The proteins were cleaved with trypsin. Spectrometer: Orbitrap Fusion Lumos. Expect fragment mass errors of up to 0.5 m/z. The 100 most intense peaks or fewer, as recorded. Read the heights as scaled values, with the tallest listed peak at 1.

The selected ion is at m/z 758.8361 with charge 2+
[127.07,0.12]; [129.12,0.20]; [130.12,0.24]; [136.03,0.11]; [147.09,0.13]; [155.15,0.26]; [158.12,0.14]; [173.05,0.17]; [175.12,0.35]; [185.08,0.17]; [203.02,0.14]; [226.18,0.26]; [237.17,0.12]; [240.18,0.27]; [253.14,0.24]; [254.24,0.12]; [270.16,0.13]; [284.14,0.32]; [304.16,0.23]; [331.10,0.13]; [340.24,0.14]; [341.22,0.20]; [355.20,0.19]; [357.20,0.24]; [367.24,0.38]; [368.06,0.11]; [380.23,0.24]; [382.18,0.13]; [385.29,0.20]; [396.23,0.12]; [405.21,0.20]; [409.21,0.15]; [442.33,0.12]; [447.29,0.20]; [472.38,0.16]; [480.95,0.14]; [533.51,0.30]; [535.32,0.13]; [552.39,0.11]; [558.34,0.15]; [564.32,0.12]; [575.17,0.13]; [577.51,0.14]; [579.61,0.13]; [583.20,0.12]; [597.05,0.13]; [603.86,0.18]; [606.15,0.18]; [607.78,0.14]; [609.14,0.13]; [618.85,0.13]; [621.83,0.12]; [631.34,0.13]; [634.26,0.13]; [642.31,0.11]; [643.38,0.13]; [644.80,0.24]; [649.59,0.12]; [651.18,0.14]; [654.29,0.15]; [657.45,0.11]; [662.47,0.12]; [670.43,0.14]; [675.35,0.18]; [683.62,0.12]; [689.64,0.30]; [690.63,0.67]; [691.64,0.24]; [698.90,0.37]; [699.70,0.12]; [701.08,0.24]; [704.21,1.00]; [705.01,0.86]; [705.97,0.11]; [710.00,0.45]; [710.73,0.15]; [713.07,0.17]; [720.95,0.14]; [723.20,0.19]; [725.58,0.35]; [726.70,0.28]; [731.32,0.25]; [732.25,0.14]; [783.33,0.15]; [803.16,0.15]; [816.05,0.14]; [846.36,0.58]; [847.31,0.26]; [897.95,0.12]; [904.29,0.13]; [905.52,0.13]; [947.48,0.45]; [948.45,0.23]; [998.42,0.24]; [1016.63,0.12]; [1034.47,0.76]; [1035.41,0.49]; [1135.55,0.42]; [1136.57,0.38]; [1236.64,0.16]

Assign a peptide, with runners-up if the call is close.
S[Phospho]ITTSTSPEQTER [0.95]

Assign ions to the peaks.
158.12	y1-NH3
175.12	y1
253.14	a2
284.14	b3-H3PO4
304.16	y2
380.23	y6^2+
382.18	b3
385.29	b4-H3PO4
405.21	y3
618.85	y11^2+
662.47	y5
675.35	y12^2+
710.00	precursor-H3PO4^2+
846.36	y7
847.31	y7 13C
947.48	y8
948.45	y8 13C
1034.47	y9
1035.41	y9 13C
1135.55	y10
1136.57	y10 13C
1236.64	y11

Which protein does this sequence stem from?
DNA replication licensing factor MCM6 (MCM6, P53091), residues 249 to 261.

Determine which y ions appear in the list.
y1, y2, y3, y5, y6, y7, y8, y9, y10, y11 and y12.